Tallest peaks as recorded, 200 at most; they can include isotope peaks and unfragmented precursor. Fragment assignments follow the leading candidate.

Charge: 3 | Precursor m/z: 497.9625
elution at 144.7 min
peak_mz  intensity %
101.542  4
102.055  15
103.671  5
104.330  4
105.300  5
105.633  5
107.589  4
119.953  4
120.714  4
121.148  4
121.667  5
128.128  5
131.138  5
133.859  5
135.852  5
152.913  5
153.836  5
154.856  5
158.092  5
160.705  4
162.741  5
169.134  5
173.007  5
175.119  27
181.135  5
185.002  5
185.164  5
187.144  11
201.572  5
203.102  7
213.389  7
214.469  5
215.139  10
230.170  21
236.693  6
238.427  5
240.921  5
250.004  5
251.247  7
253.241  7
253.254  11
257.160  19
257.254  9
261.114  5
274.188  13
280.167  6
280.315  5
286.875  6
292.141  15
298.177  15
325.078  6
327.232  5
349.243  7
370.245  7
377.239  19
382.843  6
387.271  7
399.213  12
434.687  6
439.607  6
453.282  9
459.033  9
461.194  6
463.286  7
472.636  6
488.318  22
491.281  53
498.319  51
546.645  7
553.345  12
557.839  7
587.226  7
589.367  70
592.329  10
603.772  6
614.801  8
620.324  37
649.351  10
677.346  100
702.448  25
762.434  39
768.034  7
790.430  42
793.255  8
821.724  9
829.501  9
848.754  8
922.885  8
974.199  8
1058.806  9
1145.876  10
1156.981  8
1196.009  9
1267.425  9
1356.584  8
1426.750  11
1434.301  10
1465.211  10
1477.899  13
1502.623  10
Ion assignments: 677.346: b(4), 589.367: y(5), 491.281: b(2), 790.430: b(5), 762.434: a(5), 620.324: b(3), 175.119: y(1), 702.448: y(6), 488.318: y(4), 230.170: whole tag, 377.239: b(1), 257.160: y(2)-17, 102.055: Imm-E, 274.188: y(2), 187.144: internal IT-28, 649.351: a(4), 592.329: a(3), 215.139: internal IT, 463.286: a(2), 203.102: internal TT, 387.271: y(3), 370.245: y(3)-17, 349.243: a(1), 158.092: y(1)-17, 131.138: tag reporter, 128.128: tag reporter
Proposed sequence: (+229.16)-FNEGLITTIVR, probability 0.99
PTMs: a TMT 6/10/11-plex tag on the N-terminus
Error: -0.2 ppm
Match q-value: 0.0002

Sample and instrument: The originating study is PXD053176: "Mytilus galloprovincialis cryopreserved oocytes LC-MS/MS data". The biological material was derived from Mytilus galloprovincialis. Proteolytic enzyme: trypsin. These spectra were measured on LTQ Orbitrap Elite.